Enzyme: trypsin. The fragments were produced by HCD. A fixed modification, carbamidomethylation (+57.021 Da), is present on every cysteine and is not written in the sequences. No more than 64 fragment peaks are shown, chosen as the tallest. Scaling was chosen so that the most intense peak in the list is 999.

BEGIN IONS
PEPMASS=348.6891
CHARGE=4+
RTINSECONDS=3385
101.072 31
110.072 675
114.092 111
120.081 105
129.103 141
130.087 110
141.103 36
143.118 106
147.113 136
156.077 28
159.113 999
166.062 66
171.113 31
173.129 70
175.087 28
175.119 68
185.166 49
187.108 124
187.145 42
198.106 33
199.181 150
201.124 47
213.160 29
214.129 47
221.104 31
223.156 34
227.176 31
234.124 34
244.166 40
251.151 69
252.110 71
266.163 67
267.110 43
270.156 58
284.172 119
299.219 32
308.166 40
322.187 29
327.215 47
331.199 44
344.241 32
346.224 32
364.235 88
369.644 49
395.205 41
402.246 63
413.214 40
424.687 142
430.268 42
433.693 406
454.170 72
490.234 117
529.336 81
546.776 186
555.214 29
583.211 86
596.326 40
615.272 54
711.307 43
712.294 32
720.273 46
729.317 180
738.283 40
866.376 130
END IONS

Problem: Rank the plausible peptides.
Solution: LSVLIHNSDEHK
Confidence: 0.99

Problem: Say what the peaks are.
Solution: 110.072 is immonium H | 129.103 is y1-H2O | 130.087 is y1-NH3 | 147.113 is y1 | 159.113 is int(SV-CO) | 173.129 is a2 | 185.166 is int(VL-CO) | 187.108 is int(SV) | 198.106 is y3-H2O(2+) | 199.181 is int(LI-CO) | 201.124 is b2 | 213.160 is int(VL) | 223.156 is int(IH-CO) | 227.176 is int(LI) | 251.151 is int(IH) | 252.110 is int(HN) | 266.163 is y2-H2O | 267.110 is int(EH) | 284.172 is y2 | 364.235 is int(LIH) | 395.205 is y3-H2O | 413.214 is y3 | 424.687 is y7-H2O(2+) | 433.693 is y7(2+) | 454.170 is int(HNSD) | 490.234 is y8(2+) | 546.776 is y9(2+) | 615.272 is y5 | 711.307 is y6-H2O | 712.294 is y6-NH3 | 729.317 is y6 | 866.376 is y7

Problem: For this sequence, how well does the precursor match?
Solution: The theoretical value, m/z 348.6874, yields a relative error of +4.9 ppm.

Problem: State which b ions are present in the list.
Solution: b2.